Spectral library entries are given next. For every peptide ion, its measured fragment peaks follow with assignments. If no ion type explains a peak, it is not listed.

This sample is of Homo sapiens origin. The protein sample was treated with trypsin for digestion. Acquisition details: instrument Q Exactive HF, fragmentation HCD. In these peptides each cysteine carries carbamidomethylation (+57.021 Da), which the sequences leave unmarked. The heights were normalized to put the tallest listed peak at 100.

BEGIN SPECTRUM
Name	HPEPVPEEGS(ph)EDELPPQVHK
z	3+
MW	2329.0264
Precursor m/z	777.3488
m/z,rel_int,Annotation
110.072,10,Imm-H
129.103,21,y1-H2O+
130.087,6,y1-NH3+
147.113,14,y1+
235.119,17,b2+
284.172,6,y2+
346.151,6,b3-H2O+
353.206,38,y6++
356.145,6,int(PEE)
409.748,5,y7++
422.240,5,int(PPQV)
423.225,5,int(PEPV)
542.272,7,b5-H2O+
560.284,22,b5+
608.352,11,y5+
643.270,8,b12-H3PO4++
705.405,100,y6+
707.791,16,b13-H3PO4++
744.691,12,p-H3PO4+++
786.379,10,b7+
818.488,6,y7+
836.895,5,y15-H3PO4++
837.397,6,y15-H3PO4++ M+1
915.422,8,b8+
1414.573,7,b13-H3PO4+
1512.559,6,b13+
1527.662,6,b14-H3PO4+
END SPECTRUM
Assignment confidence: confident

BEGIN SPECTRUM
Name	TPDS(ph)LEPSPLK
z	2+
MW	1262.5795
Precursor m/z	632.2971
m/z,rel_int,Annotation
129.103,100,y1-H2O+
130.087,20,y1-NH3+
147.113,38,y1+
171.113,24,a2+
199.108,20,b2+
260.197,9,y2+
314.135,10,b3+
357.250,38,y3+
383.156,9,b4-H3PO4+
484.259,11,y9-H3PO4++
532.785,47,y10-H3PO4++
541.336,75,y5+
581.774,66,y10++
583.309,71,p-H3PO4++
623.292,12,p-H2O++
625.282,11,b6-H3PO4+
652.368,12,y6-H2O+
670.377,13,y6+
723.260,26,b6+
783.462,12,y7+
852.484,10,y8-H3PO4+
889.337,10,b8-H2O+
967.509,33,y9-H3PO4+
END SPECTRUM
Assignment confidence: confident

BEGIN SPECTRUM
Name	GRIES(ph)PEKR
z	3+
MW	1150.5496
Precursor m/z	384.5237
m/z,rel_int,Annotation
112.087,1,Imm-R-NH3
143.597,1,y2-NH3++
175.119,6,y1+
197.104,2,b2-NH3+
214.130,3,b2+
227.103,2,int(PE)
256.645,2,y4-NH3++
265.159,9,y4++
299.219,2,a3+
299.670,5,y5-H3PO4++
303.214,8,y2+
311.669,3,b6-H3PO4++
327.214,3,b3+
351.865,100,p-H3PO4+++
414.247,2,y3-H2O+
420.732,1,y7-H3PO4++
428.263,1,a4+
432.257,8,y3+
456.257,4,b4+
525.279,8,b5-H3PO4+
529.310,2,y4+
598.332,2,y5-H3PO4+
751.375,1,b7-H3PO4+
END SPECTRUM
Assignment confidence: confident